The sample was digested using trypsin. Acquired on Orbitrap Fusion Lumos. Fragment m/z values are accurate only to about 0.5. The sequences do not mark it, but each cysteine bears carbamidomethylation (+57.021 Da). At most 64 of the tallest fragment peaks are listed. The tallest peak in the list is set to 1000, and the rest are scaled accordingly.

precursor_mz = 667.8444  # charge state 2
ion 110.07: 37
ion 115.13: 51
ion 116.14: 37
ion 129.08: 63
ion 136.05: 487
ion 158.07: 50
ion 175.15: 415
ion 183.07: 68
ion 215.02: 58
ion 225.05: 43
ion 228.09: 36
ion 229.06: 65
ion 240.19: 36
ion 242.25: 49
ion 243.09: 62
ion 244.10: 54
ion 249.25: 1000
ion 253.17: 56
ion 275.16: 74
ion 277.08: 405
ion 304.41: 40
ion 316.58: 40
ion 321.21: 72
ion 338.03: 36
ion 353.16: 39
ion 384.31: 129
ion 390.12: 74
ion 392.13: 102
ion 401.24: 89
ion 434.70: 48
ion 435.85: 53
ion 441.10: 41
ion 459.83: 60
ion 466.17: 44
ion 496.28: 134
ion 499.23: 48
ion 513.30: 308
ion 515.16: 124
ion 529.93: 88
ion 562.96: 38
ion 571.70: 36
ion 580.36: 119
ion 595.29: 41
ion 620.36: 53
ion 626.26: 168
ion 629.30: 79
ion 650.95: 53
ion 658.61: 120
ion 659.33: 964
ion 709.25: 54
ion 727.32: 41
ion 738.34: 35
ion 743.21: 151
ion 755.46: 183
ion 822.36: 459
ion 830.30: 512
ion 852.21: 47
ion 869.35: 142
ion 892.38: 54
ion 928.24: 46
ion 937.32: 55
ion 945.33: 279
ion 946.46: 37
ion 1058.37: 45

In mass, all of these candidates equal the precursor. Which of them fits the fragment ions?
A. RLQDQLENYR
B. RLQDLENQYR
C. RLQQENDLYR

B.

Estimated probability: 0.99
Fragment ions: 129.08 a1 | 136.05 imm. Y | 158.07 y1-NH3 | 175.15 y1 | 242.25 a2 | 253.17 b2-NH3 | 321.21 y2-NH3 | 338.03 y2 | 466.17 y3 | 496.28 b4-NH3 | 513.30 b4 | 580.36 y4 | 626.26 b5 | 659.33 parent-H2O(2+) | 709.25 y5 | 738.34 b6-NH3 | 755.46 b6 | 822.36 y6 | 869.35 b7 | 937.32 y7